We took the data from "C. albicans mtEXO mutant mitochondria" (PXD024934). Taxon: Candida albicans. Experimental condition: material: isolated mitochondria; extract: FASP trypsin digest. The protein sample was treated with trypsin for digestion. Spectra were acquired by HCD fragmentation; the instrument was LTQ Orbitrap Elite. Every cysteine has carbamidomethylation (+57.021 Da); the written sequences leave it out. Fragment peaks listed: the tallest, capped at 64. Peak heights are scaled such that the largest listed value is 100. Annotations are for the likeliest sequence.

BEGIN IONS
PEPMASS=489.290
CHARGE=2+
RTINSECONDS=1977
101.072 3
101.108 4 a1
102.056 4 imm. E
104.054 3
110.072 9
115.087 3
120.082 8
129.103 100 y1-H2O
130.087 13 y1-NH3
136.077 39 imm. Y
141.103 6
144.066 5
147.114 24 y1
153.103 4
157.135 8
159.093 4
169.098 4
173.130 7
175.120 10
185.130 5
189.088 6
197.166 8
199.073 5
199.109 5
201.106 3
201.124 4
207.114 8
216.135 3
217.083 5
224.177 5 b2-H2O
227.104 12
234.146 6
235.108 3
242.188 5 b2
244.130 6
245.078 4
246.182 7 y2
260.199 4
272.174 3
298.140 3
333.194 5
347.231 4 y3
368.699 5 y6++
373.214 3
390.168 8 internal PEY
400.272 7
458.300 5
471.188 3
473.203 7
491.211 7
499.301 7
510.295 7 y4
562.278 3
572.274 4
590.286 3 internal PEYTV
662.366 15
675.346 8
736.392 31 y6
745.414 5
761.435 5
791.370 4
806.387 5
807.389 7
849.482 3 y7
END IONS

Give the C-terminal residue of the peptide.
K, lysine.

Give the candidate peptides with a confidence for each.
KLPEYTVK (confidence 99%)

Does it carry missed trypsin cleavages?
Number missed: 1, directly after K1.